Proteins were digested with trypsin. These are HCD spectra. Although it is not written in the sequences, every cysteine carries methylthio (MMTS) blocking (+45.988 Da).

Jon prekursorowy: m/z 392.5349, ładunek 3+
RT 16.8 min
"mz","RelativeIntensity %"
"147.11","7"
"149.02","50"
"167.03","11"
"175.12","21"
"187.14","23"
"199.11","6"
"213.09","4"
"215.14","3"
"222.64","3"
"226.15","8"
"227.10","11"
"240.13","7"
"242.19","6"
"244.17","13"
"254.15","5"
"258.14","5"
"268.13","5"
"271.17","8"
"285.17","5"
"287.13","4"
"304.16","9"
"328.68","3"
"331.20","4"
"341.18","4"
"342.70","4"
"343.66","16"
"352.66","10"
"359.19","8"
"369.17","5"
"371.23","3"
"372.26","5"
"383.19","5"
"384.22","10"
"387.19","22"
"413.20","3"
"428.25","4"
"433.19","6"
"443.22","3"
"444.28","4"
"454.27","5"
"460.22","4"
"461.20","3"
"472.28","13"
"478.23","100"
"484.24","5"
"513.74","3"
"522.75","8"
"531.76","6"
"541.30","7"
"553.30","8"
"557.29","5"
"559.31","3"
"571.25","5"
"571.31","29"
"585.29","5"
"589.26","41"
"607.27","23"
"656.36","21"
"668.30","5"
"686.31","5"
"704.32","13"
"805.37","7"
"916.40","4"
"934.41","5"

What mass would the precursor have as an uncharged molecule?
1174.583 Da. Working: subtract the proton mass 1.00728 from the m/z, then multiply by 3.

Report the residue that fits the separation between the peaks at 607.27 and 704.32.
Subtraction gives 97.05, which matches the residue mass of proline (P) (97.05).

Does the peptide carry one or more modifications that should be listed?
No modification to report.

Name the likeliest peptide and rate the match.
  IKETPESSER: high

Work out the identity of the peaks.
478.23 (y4); 589.26 (y5-H2O); 607.27 (y5); 175.12 (y1); 343.66 (y6-H2O++); 472.28 (b4); 704.32 (y6); 227.10 (internal-PE); 352.66 (y6++); 304.16 (y2); 522.75 (y9-H2O++); 359.19 (internal-KET); 240.13 (internal-KE-H2O); 805.37 (y7); 242.19 (b2); 531.76 (y9++); 199.11 (internal-TP); 934.41 (y8); 258.14 (internal-KE); 285.17 (b5++); 454.27 (b4-H2O); 686.31 (y6-H2O); 341.18 (internal-KET-H2O); 460.22 (y4-H2O); 444.28 (a4); 916.40 (y8-H2O); 287.13 (y2-NH3); 371.23 (b3); 461.20 (y4-NH3)

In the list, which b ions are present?
b2, b3, b4 and b5.

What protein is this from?
Protein ELYS (Ahctf1, Q8CJF7), residues 1766 to 1775.